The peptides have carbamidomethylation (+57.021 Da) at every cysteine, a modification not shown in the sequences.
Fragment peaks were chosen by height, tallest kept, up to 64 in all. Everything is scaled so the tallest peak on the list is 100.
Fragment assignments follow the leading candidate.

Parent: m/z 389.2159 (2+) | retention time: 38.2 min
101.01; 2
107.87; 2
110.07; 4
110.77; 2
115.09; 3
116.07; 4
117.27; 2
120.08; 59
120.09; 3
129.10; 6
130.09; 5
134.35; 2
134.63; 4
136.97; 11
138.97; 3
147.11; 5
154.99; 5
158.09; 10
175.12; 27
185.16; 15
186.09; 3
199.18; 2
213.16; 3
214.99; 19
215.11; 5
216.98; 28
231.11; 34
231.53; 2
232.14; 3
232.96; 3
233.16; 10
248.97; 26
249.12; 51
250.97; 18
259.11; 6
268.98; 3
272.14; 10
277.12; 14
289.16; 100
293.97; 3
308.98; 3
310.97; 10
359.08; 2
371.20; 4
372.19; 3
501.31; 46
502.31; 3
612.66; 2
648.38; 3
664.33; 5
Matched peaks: [(175.12, "y_1"), (232.14, "y_2"), (289.16, "y_3"), (501.31, "y_5"), (648.38, "y_6"), (277.12, "b_2"), (158.09, "y_1-NH3"), (215.11, "y_2-NH3"), (272.14, "y_3-NH3"), (371.20, "y_4-NH3"), (259.11, "b_2-H2O"), (372.19, "b_3-H2O"), (249.12, "a_2"), (185.16, "internal LV-CO"), (213.16, "internal LV"), (120.08, "imm. F")]
Best candidate: EFLVGGR (99%)
Modified residues: none
Backbone bonds with an ion: 5 of 6
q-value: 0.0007
Source protein: Sodium-coupled monocarboxylate transporter 2 (SLC5A12, Q1EHB4)
Location: 40-46
Taxon: Homo sapiens
Measured neutral mass: 776.417 Da
Order not fixed by the main ion series: L3-V4

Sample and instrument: Derived from Homo sapiens. The protease here was trypsin. The mass spectrometer used for acquisition was Q Exactive HF.